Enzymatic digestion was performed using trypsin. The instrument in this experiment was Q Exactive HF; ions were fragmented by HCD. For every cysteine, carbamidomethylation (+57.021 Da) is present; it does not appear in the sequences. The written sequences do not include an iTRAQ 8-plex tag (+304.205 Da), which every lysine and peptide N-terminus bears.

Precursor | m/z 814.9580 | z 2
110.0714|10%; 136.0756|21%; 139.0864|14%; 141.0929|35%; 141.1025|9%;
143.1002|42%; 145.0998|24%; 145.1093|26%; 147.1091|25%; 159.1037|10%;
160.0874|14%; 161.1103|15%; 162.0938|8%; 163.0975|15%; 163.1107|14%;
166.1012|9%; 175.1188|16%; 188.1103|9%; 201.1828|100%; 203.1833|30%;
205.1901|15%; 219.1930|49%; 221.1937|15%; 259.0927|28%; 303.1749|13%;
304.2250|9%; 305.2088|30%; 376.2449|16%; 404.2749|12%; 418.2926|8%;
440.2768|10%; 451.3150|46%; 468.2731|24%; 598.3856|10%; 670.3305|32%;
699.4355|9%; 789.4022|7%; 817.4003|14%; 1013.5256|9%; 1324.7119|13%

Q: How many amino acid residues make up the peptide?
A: 8 residues.

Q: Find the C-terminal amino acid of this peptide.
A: It is lysine (K).

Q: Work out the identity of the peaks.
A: y1 (451.3150), y2 (598.3856), y3 (699.4355), b1 (468.2731), b3 (670.3305), b4 (817.4003), b6-H2O (1013.5256), a1 (440.2768), a4 (789.4022), imm Y (136.0756), tag ion (305.2088)

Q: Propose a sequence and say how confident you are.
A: YSDFLTFK 99%

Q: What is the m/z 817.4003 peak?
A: m/z 817.4003 is labelled b4, which refers to the first 4 residues (YSDF), charge 1+.

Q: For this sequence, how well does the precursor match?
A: We calculate m/z 814.9608, so the error is -3.5 ppm.

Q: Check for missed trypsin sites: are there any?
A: No missed cleavages.

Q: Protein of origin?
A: Photosystem I P700 chlorophyll a apoprotein A1 (psaA, B0JUY0), residues 269 to 276.